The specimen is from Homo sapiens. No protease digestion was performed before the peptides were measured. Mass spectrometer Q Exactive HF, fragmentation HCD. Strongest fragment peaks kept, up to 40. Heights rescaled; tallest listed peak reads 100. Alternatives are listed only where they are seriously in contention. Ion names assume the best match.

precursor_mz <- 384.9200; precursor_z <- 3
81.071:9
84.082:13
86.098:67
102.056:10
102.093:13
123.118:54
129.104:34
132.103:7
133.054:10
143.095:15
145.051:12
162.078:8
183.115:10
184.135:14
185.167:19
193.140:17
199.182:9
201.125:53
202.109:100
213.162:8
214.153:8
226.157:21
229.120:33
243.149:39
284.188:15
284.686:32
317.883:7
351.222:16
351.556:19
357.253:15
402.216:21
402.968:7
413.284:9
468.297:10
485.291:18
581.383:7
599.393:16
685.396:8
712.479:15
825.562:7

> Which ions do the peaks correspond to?
86.098,imm(L/I)
201.125,a_2
229.120,b_2
599.393,y_5
357.253,y_3
712.479,y_6
84.082,imm(K-NH3)
468.297,internal-KNPK
102.056,imm(E)
413.284,y_7^2
825.562,y_7
132.103,y_1

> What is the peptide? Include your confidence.
VEVLIKNPKL (confidence 99%)

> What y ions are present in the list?
y1, y3, y5, y6 and y7.